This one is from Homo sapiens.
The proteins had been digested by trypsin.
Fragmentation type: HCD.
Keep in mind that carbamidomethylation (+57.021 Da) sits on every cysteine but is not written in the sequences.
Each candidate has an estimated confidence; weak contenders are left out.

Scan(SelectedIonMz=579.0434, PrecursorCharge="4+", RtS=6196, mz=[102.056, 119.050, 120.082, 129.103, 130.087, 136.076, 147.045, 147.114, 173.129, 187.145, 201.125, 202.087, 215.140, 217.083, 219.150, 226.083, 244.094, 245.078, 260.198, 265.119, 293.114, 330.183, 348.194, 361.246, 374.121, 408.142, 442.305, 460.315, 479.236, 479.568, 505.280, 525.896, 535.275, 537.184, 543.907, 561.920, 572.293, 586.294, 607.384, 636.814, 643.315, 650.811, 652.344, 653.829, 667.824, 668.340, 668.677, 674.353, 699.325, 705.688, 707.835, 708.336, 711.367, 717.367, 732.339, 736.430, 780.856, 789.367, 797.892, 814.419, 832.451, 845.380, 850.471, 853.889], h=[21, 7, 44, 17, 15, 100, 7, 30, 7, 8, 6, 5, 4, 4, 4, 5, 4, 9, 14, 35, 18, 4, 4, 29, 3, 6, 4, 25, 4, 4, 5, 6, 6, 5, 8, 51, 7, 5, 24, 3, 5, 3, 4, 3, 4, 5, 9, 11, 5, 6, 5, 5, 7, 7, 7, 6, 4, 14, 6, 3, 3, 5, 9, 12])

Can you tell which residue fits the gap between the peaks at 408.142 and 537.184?
That is a gap of 129.042, so it matches glutamate (E) (residue mass 129.043).

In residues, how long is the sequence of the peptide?
Its length is 19 residues.

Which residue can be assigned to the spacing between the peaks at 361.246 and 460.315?
The spacing comes out at 99.069. That corresponds to valine (V), residue mass 99.068.

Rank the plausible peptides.
YEDEINKRTNAENEFVTIK
Posterior probability: 99%

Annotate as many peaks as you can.
immonium E 102.06 | immonium F 120.08 | y1-H2O+ 129.10 | y1-NH3+ 130.09 | immonium Y 136.08 | y1+ 147.11 | VT-CO internal 173.13 | TI-CO internal 187.15 | VT internal 201.13 | TI internal 215.14 | ED-CO internal 217.08 | EN-H2O internal 226.08 | EN internal 244.09 | ED internal 245.08 | y2+ 260.20 | a2+ 265.12 | b2+ 293.11 | FVT-H2O internal 330.18 | FVT internal 348.19 | y3+ 361.25 | EDE internal 374.12 | b3+ 408.14 | y4-H2O+ 442.31 | y4+ 460.32 | b4+ 537.18 | y5+ 607.38 | b11++ 667.82 | y17+++ 674.35 | y18+++ 717.37 | b12++ 732.34 | y6+ 736.43 | b13-NH3++ 780.86 | b13++ 789.37 | y14++ 832.45 | b14-NH3++ 845.38 | y7+ 850.47 | b14++ 853.89